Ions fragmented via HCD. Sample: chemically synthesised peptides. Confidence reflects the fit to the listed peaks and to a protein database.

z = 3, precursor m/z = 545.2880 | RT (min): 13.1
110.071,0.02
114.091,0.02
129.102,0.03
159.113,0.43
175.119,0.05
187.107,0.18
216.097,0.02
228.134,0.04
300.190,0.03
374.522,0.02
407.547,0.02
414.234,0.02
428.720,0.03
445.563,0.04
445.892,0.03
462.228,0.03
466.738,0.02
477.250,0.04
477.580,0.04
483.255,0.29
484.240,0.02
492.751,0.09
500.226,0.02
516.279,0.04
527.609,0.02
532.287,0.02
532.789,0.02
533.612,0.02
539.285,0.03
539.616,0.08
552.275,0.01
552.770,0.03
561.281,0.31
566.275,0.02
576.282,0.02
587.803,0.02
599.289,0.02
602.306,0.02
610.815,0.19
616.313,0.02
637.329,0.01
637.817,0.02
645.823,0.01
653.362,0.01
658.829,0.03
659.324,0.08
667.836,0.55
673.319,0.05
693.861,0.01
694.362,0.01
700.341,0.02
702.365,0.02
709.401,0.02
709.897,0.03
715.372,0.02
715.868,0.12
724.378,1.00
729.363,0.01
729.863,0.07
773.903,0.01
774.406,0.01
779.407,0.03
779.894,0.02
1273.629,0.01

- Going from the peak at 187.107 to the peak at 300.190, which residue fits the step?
  The gap comes to 113.083. The residue that fits is leucine or isoleucine (L/I), residue mass 113.084.

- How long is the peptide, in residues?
  Length: 14 residues.

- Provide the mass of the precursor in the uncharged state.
  1632.842 Da, where the mass equals 3 times (m/z − 1.00728).

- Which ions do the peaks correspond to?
  175.119 is y_1; 462.228 is y_4; 599.289 is y_5; 700.341 is y_6; 428.720 is y_7^2; 492.751 is y_8^2; 561.281 is y_9^2; 610.815 is y_10^2; 667.836 is y_11^2; 445.563 is y_11^3; 724.378 is y_12^2; 483.255 is y_12^3; 516.279 is y_13^3; 187.107 is b_2; 300.190 is b_3; 414.234 is b_4; 484.240 is y_8-NH3^2; 552.275 is y_9-H2O^2; 552.770 is y_9-NH3^2; 602.306 is y_10-NH3^2; 658.829 is y_11-H2O^2; 659.324 is y_11-NH3^2; 715.372 is y_12-H2O^2; 715.868 is y_12-NH3^2; 159.113 is a_2; 539.285 is precursor-H2O^3; 539.616 is precursor-NH3^3; 228.134 is internal-LN; 110.071 is imm H

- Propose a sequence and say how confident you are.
  SVLNVHQRTHTGER 99%